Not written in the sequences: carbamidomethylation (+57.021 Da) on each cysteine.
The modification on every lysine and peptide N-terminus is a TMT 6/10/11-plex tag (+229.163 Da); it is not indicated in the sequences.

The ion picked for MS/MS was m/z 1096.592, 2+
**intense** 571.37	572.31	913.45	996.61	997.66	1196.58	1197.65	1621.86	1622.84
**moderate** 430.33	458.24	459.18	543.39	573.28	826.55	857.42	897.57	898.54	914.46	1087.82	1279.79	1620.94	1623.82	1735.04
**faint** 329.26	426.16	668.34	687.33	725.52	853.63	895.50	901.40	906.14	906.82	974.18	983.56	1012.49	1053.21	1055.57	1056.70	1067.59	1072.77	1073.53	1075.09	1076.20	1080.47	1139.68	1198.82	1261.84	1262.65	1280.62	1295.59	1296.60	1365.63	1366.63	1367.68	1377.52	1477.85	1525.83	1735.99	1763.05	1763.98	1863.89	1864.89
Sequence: VELPGTAVPSVPEDAAPASR [0.99]
PTMs: only the fixed ones | Theoretical neutral mass: 2191.1688 Da | Bond coverage: 13 of 19 | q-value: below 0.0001 | Measured neutral mass: 2191.169 Da
Identified fragments:
mz,ion
329.26,b1
430.33,a2 or y4
458.24,b2
459.18,b2 iso1
543.39,a3
571.37,b3
572.31,y6
573.28,y6 iso1
668.34,b4
687.33,y7
725.52,b5
826.55,b6
895.50,y9-H2O
897.57,b7
898.54,b7 iso1
913.45,y9
914.46,y9 iso1
996.61,b8
997.66,b8 iso1
1012.49,y10
1087.82,prec-H2O^2
1196.58,y12
1197.65,y12 iso1
1261.84,b11-H2O
1262.65,b11-H2O iso1
1279.79,b11
1280.62,b11 iso1
1295.59,y13
1366.63,y14
1367.68,y14 iso1
1477.85,a13
1620.94,b14
1621.86,y17
1622.84,y17 iso1
1735.04,y18
1735.99,y18 iso1
1763.05,b16
1763.98,b16 iso1
1863.89,y19
1864.89,y19 iso1

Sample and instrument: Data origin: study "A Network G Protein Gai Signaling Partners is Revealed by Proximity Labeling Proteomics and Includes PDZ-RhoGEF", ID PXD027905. This one is from Homo sapiens. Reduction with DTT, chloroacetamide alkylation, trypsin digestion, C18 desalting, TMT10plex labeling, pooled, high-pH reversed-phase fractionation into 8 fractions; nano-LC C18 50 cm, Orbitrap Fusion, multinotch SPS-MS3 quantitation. Proteins were subjected to digestion with trypsin. Mass spectrometer: Orbitrap Fusion. Fragmentation method: CID. Fragment masses are of low resolution, good to about 0.5 m/z.